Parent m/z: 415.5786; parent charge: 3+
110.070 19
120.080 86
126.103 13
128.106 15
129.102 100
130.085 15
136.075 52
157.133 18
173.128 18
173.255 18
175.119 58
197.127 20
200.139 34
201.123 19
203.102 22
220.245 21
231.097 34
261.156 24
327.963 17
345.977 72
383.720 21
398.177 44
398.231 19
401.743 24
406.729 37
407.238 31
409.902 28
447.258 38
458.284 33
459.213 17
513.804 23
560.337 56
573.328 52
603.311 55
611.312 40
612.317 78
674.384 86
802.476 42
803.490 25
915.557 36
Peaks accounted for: [(175.119, "y(1)"), (674.384, "y(5)"), (802.476, "y(6)"), (401.743, "y(6)^2+"), (915.557, "y(7)"), (458.284, "y(7)^2+"), (573.328, "y(9)^2+"), (201.123, "b(2)"), (200.139, "y(3)-NH3^2+"), (513.804, "y(8)-H2O^2+"), (173.128, "a(2)"), (409.902, "precursor-NH3^3+")]
Putative IDs:
1. VTELKEELKR 99%
Modifications: none | Bonds covered: 6 of 9 | Observed mass: 1243.714 Da

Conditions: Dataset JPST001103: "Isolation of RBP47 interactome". Origin (species): Arabidopsis thaliana. Recorded for this sample: material: leaf; extract: anti-GFP immunoprecipitate, on-bead tryptic digest. Digestion: trypsin. Note that the instrument was LTQ Orbitrap.